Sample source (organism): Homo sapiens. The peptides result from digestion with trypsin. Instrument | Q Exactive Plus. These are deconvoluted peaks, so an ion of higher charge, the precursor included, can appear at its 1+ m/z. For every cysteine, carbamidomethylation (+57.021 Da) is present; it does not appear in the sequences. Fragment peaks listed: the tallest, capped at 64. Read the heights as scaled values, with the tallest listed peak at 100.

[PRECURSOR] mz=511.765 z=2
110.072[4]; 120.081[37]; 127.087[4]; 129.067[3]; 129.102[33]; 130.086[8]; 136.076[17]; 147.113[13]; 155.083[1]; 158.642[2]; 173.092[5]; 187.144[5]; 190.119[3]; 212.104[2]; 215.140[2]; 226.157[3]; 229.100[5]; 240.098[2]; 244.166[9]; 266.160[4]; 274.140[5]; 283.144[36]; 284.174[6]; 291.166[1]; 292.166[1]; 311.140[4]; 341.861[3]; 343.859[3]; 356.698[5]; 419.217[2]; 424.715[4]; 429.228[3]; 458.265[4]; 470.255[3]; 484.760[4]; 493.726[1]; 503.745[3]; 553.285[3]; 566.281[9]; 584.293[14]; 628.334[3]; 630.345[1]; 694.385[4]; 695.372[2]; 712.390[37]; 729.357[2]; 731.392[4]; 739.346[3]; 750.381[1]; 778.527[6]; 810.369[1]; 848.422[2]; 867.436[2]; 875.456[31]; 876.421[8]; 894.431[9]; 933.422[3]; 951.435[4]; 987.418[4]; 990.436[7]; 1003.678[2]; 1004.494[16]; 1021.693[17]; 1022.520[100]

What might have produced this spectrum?
FYKNWHK
Confidence: very high

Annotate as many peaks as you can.
y1 +K 147.11; y2 +H 284.17; y3 +W 470.26; y4 +N 584.29; y5 +K 712.39; y5++ 356.70; y6 +Y 875.46; b2 +FY 311.14; b4 +KN 553.29; b5 +W 739.35; b6 +H 876.42; y1-H2O 129.10; y1-NH3 130.09; y2-H2O 266.16; y5-NH3 695.37; a2 283.14; a6 848.42; precursor 1022.52; int(YK) 292.17; int(KNW) 429.23; Imm-H 110.07; Imm-F 120.08; Imm-Y 136.08

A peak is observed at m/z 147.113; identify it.
Ion y1 is the peak at m/z 147.113: the last residue (K), charge 1+.

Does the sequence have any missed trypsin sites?
Total missed: 1 (after K3).

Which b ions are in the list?
b2, b4, b5 and b6.